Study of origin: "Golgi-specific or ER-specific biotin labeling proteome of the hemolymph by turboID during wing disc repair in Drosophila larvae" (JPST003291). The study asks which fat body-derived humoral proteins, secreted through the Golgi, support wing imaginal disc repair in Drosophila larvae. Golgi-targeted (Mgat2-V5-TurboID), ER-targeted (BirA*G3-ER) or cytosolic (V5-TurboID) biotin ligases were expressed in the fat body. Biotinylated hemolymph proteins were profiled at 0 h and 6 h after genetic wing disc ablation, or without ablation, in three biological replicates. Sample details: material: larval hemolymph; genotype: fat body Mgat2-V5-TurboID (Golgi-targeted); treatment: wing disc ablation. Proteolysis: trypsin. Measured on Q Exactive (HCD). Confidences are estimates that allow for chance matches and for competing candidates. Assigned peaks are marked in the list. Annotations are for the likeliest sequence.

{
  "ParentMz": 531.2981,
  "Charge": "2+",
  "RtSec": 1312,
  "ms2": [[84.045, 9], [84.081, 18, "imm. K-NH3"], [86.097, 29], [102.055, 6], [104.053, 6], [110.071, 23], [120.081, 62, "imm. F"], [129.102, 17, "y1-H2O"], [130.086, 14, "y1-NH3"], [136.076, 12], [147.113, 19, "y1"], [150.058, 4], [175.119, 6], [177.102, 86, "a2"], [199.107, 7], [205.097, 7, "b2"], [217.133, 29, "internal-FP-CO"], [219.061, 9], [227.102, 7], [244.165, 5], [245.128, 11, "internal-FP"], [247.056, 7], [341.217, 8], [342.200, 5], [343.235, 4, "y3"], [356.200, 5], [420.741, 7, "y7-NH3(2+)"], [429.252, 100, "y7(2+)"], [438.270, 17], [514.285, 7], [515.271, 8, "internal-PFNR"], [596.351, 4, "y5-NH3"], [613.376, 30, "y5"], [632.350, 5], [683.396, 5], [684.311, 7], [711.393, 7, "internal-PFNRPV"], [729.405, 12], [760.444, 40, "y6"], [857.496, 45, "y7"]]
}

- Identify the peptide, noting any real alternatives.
  GFPFNRPVK
Reliability: 0.99

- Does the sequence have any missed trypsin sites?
  There are none.